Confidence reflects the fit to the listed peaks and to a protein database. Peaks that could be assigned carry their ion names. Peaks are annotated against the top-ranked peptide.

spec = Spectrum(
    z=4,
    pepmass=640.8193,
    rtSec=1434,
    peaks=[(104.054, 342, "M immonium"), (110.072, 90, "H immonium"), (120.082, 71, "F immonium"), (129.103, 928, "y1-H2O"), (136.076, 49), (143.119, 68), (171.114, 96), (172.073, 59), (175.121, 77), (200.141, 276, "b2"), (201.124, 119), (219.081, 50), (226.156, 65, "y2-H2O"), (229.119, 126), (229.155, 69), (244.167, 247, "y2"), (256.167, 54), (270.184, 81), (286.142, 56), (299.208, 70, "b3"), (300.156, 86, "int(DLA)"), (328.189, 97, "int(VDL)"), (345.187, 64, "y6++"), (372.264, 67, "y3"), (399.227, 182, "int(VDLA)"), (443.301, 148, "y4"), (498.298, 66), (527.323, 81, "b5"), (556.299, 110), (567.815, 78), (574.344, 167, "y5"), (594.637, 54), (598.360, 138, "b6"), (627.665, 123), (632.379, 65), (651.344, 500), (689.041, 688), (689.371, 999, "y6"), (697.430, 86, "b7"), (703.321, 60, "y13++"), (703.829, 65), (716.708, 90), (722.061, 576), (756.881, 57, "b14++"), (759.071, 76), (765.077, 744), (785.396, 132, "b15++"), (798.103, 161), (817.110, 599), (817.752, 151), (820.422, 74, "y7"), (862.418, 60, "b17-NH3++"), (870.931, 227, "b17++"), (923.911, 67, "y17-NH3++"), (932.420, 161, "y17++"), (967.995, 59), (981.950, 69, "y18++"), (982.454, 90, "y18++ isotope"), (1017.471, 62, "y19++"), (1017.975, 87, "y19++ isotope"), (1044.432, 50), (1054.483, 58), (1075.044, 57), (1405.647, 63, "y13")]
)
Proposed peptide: AKVDLAVSFSHPMEGNGMDMAKPK
Posterior probability: 0.99
Elemental formula: C110H178N30O34S3
Calculated mass: 2559.2284 Da
Backbone bonds with an ion: 14 of 23
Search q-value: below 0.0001
Neutral mass: 2559.248 Da
Order not fixed by the main ion series: A1-K2, D4-L5, S8-H11, P12-E14, N16-G17, P23-K24

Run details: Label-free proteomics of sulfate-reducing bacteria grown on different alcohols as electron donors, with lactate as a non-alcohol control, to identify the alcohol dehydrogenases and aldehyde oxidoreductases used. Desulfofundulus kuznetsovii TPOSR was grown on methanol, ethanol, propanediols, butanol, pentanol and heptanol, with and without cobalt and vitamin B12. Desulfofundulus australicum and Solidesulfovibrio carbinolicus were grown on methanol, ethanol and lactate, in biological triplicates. Sample conditions: material: cells; genotype: wild type; treatment: electron donor: ethanol; dose: 20 mM; medium: sulfate basal medium with cobalt and vitamin B12; time: mid-exponential phase. Protein digestion was performed with trypsin. Spectra were recorded on Orbitrap Exploris 480 using HCD fragmentation.